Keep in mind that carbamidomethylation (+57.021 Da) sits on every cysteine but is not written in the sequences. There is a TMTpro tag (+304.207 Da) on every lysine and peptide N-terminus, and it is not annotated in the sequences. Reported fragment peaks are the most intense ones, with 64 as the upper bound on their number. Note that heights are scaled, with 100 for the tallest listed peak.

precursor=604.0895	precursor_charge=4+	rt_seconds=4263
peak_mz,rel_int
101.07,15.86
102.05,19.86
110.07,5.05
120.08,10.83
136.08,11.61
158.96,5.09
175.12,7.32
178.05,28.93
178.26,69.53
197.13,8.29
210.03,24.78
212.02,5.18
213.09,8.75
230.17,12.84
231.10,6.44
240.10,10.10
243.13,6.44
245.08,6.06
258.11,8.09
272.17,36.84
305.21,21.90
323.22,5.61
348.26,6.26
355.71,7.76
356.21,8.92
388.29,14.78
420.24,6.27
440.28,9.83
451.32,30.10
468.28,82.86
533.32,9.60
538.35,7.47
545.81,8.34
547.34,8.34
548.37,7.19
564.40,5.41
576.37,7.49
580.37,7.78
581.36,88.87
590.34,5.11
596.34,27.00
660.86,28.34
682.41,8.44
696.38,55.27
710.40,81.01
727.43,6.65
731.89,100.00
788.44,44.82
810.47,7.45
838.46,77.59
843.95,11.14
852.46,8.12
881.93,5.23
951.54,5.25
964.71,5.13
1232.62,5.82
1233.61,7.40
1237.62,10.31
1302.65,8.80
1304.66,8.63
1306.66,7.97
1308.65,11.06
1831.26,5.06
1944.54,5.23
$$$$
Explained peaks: {"731.89": "y_10^2", "581.36": "b_2", "468.28": "b_1", "710.40": "b_3", "838.46": "b_4", "696.38": "y_9^2", "788.44": "y_11^2", "272.17": "y_2", "660.86": "y_8^2", "596.34": "y_7^2", "305.21": "whole tag", "102.05": "imm(E)", "101.07": "imm(Q)", "136.08": "imm(Y)", "843.95": "y_12-17^2", "240.10": "internal-EQ-18", "440.28": "a_1", "213.09": "internal-ET-18", "682.41": "a_3", "545.81": "y_6^2", "852.46": "y_12^2", "258.11": "internal-EQ", "810.47": "a_4", "175.12": "y_1", "231.10": "internal-ET", "243.13": "internal-LE", "951.54": "b_5"}
Assignment: YLEQLAAETQEKEPR
Assignment confidence: high
Alternative assignments: n/a
Elemental formula: C94[13C]14H175N23[15N]4O34
Calculated mass: 2412.3146 Da
Error: +5.9 ppm
Share of listed intensity explained: 66%
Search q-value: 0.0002

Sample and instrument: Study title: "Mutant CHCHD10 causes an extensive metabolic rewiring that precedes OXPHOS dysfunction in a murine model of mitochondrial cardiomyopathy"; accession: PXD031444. Source species: Mus musculus. Conditions of this sample: material: heart. Proteolytic enzyme: trypsin. Instrument: Orbitrap Fusion Lumos, HCD.